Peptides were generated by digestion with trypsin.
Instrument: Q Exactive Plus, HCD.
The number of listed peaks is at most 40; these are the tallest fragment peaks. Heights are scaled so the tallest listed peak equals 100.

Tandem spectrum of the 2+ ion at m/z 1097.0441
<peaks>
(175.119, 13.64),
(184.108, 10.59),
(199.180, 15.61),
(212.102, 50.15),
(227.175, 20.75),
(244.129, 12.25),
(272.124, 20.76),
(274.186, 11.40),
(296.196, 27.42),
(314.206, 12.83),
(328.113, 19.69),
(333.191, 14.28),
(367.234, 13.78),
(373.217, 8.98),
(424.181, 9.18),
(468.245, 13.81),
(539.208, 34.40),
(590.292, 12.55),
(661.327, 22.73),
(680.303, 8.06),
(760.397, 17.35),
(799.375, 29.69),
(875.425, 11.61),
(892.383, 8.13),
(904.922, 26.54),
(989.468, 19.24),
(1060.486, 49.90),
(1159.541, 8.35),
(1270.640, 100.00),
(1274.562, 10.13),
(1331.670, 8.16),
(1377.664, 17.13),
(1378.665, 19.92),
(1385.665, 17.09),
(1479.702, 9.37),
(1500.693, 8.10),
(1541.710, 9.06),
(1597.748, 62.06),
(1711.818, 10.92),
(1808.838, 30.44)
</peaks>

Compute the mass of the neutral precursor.
Take the m/z, subtract 1.00728, multiply what remains by 2, and you get 2192.074 Da.

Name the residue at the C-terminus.
Lysine (K)

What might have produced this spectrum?
  LLSAPNPDDPLANDVAEQWK, probability 99%

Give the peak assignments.
y2 333.191; y4 590.292; y5 661.327; y6 760.397; y7 875.425; y8 989.468; y11 1270.640; y12 1385.665; y13 1500.693; y14 1597.748; y14++ 799.375; y16 1808.838; y16++ 904.922; b2 227.175; b3 314.206; b3-H2O 296.196; b4-H2O 367.234; a2 199.180; int. PN-CO 184.108; int. PN 212.102; int. PDD 328.113; int. PNPD 424.181; int. PNPDD 539.208

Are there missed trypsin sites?
The peptide contains none.

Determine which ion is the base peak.
Identity of m/z 1270.640: y11 - the last 11 residues (PLANDVAEQWK), charge 1+.

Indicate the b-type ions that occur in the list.
b2 and b3.